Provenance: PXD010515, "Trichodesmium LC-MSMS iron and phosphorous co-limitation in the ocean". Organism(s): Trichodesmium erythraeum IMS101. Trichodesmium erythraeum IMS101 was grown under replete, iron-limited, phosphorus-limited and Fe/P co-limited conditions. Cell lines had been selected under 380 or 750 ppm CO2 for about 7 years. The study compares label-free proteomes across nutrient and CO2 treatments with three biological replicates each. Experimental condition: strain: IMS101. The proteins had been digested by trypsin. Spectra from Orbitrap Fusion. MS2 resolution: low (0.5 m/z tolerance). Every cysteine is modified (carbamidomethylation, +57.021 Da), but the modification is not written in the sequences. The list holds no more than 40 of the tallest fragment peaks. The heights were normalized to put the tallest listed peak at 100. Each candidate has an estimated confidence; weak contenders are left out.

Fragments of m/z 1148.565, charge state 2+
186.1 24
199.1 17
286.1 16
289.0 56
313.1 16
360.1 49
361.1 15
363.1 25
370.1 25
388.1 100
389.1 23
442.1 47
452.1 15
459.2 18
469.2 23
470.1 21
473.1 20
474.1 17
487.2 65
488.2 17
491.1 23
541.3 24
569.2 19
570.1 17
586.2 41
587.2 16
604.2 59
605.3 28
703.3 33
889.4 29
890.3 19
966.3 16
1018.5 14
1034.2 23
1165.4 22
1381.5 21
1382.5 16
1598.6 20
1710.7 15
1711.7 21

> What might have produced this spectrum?
SSNVVVITDSEFEGEVLQSEK, secure, 99%

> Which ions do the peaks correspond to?
b3 at 289.0, a4 at 360.1, y3 at 363.1, b4-H2O at 370.1, b4 at 388.1, b4 M+1 at 389.1, a5 at 459.2, b5-H2O at 469.2, y4-H2O at 473.1, b5 at 487.2, b5 M+1 at 488.2, y4 at 491.1, b6-NH3 at 569.2, b6 at 586.2, b6 M+1 at 587.2, y5 at 604.2, y5 M+1 at 605.3, y6 at 703.3, y8 at 889.4, y8 M+1 at 890.3, y9 at 1018.5, y10 at 1165.4, y12 at 1381.5, y12 M+1 at 1382.5, y15 at 1710.7

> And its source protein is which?
Thioredoxin (Tery_0945, Q117I6), residues 2 to 22.